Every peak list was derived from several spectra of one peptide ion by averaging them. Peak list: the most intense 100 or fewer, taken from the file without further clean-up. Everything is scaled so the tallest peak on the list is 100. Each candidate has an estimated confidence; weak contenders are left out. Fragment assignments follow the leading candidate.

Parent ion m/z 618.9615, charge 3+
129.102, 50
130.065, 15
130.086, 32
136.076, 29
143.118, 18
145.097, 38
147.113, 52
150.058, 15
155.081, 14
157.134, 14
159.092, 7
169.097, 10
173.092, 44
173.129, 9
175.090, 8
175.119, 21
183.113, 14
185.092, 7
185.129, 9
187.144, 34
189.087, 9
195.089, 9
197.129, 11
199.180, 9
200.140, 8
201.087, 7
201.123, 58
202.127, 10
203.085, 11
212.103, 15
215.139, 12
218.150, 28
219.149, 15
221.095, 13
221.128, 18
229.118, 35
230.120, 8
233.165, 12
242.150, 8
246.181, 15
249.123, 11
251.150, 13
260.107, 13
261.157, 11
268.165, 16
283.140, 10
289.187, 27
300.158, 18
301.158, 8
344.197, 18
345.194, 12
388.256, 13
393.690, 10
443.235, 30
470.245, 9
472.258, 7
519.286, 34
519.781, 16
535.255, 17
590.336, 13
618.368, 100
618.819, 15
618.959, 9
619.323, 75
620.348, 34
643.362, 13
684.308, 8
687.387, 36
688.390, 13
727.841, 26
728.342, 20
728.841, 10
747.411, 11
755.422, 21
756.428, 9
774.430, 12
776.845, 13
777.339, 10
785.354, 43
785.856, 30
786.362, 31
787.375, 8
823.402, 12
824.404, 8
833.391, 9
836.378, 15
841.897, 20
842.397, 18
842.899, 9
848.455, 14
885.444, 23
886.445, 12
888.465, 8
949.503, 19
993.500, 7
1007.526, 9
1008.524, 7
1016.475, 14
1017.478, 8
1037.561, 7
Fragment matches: 201.123 = y(2)-NH3 | 147.113 = y(1) | 129.102 = y(1)-H2O | 173.092 = b(2) | 785.354 = y(15) 2+ | 145.097 = y(3) 2+ | 687.387 = y(7) | 130.086 = y(1)-NH3 | 786.362 = y(15) 2+ 13C2 | 785.856 = y(15) 2+ 13C | 218.150 = y(2) | 289.187 = y(3) | 727.841 = y(14) 2+ | 728.342 = y(14) 2+ 13C | 841.897 = y(16) 2+ | 344.197 = y(7) 2+ | 842.397 = y(16) 2+ 13C | 268.165 = b(3)-H2O | 836.378 = b(8) | 155.081 = b(2)-H2O | 590.336 = y(6) | 688.390 = y(7) 13C | 388.256 = y(4) | 776.845 = y(15)-NH3 2+ | 202.127 = y(2)-NH3 13C | 728.841 = y(14) 2+ 13C2 | 777.339 = y(15)-NH3 2+ 13C | 618.959 = parent 3+ | 842.899 = y(16) 2+ 13C2 | 833.391 = y(16)-NH3 2+ | 470.245 = PAMVA internal | 242.150 = VAA internal | 888.465 = y(9) | 200.140 = y(2)-H2O
Call: ATIDGLENMNSPAMVAAK, carrying a sodium ion in place of a proton (+21.982 Da) at an undetermined site
Assignment confidence: 99%

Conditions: Organism of origin: Escherichia coli. Fragmentation was done with HCD.